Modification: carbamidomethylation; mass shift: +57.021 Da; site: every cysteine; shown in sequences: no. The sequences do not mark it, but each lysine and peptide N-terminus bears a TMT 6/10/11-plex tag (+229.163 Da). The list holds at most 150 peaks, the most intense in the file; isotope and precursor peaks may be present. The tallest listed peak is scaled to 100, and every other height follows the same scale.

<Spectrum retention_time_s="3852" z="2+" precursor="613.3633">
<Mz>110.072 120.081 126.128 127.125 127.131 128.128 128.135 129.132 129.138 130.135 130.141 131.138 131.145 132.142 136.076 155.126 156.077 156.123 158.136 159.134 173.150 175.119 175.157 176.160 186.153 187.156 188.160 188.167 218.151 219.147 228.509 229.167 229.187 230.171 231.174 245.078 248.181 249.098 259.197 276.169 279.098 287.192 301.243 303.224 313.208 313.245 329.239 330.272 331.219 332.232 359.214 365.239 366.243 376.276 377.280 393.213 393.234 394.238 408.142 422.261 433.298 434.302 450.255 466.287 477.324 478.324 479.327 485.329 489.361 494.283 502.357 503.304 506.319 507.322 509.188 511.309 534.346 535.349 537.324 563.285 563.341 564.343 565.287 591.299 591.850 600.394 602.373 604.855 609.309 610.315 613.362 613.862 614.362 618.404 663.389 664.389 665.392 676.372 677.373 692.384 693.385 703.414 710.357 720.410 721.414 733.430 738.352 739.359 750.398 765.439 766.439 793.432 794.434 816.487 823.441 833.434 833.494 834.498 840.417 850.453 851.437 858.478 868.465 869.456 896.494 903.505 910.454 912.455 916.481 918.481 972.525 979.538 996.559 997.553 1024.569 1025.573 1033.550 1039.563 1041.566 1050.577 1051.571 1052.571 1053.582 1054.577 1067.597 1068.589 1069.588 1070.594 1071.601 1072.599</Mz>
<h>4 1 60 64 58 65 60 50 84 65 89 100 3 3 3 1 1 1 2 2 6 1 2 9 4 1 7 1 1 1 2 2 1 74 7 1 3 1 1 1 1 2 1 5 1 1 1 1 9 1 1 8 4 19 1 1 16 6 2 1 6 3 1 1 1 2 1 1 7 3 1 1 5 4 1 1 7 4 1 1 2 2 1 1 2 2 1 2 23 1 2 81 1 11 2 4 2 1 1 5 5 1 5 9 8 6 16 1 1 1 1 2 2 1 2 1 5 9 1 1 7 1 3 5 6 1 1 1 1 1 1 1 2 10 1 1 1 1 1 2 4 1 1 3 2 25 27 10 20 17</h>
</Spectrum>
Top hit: YLGETGK
How sure: 99%
Close rivals: none in contention
Modifications: only the fixed ones
Elemental formula: C50[13C]8H94N10[15N]2O16
Monoisotopic mass: 1224.7120 Da
Measured neutral mass: 1224.712 Da
Order not fixed by the main ion series: none
Peaks accounted for:
126.13	reporter
127.13	reporter
127.13	reporter
128.13	reporter
128.14	reporter
129.13	reporter
129.14	reporter
130.14	reporter
130.14	reporter
131.14	reporter
131.15	reporter
132.14	reporter M+1
136.08	Imm-Y
230.17	whole tag
231.17	whole tag M+1
365.24	a(1)
366.24	a(1) M+1
376.28	y(1)
377.28	y(1) M+1
393.23	b(1)
394.24	b(1) M+1
433.30	y(2)
434.30	y(2) M+1
478.32	a(2)
479.33	a(2) M+1
506.32	b(2)
534.35	y(3)
535.35	y(3) M+1
563.34	b(3)
604.86	p-NH3++
613.36	p++
663.39	y(4)
664.39	a(4)
665.39	a(4) M+1
692.38	b(4)
720.41	y(5)
765.44	a(5)
793.43	b(5)
833.49	y(6)
850.45	b(6)

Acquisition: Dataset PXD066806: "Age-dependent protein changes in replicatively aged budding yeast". The sample was obtained from Saccharomyces cerevisiae. Experimental condition: strain: BY4743 (diploid); material: isolated nuclei. Protease used: trypsin. Run on Q Exactive.